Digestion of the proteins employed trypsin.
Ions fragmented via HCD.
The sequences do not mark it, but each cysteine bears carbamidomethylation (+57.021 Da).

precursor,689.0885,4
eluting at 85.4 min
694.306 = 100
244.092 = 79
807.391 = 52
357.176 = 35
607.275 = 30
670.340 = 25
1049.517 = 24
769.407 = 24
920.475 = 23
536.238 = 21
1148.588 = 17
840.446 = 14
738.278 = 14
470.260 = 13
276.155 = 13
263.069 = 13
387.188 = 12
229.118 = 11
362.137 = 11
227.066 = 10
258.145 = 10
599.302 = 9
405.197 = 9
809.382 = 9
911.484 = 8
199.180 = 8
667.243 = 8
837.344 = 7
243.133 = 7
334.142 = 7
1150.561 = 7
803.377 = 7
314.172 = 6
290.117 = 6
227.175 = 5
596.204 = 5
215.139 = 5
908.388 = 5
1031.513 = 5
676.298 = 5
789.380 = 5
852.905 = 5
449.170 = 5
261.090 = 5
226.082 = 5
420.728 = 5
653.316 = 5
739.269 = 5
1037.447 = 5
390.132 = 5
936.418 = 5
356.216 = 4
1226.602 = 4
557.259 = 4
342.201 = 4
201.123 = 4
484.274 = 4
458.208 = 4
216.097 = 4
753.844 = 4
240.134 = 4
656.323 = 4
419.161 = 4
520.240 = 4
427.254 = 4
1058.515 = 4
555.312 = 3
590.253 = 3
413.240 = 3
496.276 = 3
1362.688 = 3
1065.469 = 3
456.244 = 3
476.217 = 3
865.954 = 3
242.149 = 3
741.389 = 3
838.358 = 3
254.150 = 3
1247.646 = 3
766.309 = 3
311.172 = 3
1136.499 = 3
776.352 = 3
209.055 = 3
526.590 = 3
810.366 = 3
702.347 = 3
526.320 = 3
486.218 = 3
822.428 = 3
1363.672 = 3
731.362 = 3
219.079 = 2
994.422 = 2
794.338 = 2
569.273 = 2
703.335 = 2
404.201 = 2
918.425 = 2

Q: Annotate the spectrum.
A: 276.155 (y2); 405.197 (y3); 536.238 (y4); 607.275 (y5); 694.306 (y6); 807.391 (y7); 404.201 (y7(2+)); 920.475 (y8); 1049.517 (y9); 1148.588 (y10); 1247.646 (y11); 1362.688 (y12); 244.092 (b2); 357.176 (b3); 470.260 (b4); 599.302 (b5); 670.340 (b6); 769.407 (b7); 840.446 (b8); 911.484 (b9); 1058.515 (b10); 258.145 (y2-H2O); 387.188 (y3-H2O); 590.253 (y5-NH3); 676.298 (y6-H2O); 789.380 (y7-H2O); 1031.513 (y9-H2O); 226.082 (b2-H2O); 227.066 (b2-NH3); 653.316 (b6-NH3); 822.428 (b8-H2O); 1226.602 (b12-H2O); 216.097 (a2); 199.180 (internal II-CO); 201.123 (internal IS); 215.139 (internal IE-CO); 219.079 (internal AM[+15.9949]); 227.175 (internal II); 229.118 (internal VE); 242.149 (internal QI); 243.133 (internal IE); 261.090 (internal ME); 263.069 (internal M[+15.9949]D); 290.117 (internal AAM[+15.9949]); 314.172 (internal IEA); 334.142 (internal M[+15.9949]SV); 342.201 (internal VEL); 356.216 (internal IIE); 362.137 (internal VM[+15.9949]D); 390.132 (internal MEE); 413.240 (internal IEAV); 419.161 (internal SAME); 427.254 (internal IIEA); 449.170 (internal SVM[+15.9949]D); 484.274 (internal QIIE)

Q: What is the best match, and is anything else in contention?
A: DQIIEAVAAM[+15.9949]SVM[+15.9949]DVVELISAMEEK
Assignment confidence: 99%
Alternatives: -

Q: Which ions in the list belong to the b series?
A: b2, b3, b4, b5, b6, b7, b8, b9 and b10.

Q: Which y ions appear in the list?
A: y2, y3, y4, y5, y6, y7, y8, y9, y10, y11 and y12.